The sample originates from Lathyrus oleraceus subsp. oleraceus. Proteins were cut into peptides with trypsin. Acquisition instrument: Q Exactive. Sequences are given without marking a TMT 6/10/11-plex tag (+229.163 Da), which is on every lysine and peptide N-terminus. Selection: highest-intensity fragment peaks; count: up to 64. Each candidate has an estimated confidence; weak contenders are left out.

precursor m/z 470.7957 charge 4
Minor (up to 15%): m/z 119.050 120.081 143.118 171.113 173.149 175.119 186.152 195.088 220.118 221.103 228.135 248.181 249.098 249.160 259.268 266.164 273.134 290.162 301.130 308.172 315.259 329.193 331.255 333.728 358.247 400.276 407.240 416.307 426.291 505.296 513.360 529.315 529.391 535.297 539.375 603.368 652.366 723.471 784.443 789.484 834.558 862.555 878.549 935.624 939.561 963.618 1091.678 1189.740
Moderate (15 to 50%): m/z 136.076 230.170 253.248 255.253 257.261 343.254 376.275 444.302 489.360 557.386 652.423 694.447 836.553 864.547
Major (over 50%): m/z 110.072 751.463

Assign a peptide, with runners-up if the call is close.
LTLHGLVQHYIK
Match probability: 99%

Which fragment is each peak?
376.275 -> y1, 489.360 -> y2, 652.423 -> y3, 789.484 -> y4, 343.254 -> b1, 444.302 -> b2, 557.386 -> b3, 694.447 -> b4, 751.463 -> b5, 864.547 -> b6, 963.618 -> b7, 1091.678 -> b8, 426.291 -> b2-H2O, 539.375 -> b3-H2O, 315.259 -> a1, 416.307 -> a2, 529.391 -> a3, 723.471 -> a5, 836.553 -> a6, 935.624 -> a7, 143.118 -> internal GL-CO, 171.113 -> internal GL, 195.088 -> internal HG, 228.135 -> internal VQ, 273.134 -> internal HY-CO, 301.130 -> internal HY, 308.172 -> internal LHG, 407.240 -> internal HGLV, 110.072 -> imm(H), 136.076 -> imm(Y), 230.170 -> intact tag

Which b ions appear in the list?
b1, b2, b3, b4, b5, b6, b7 and b8.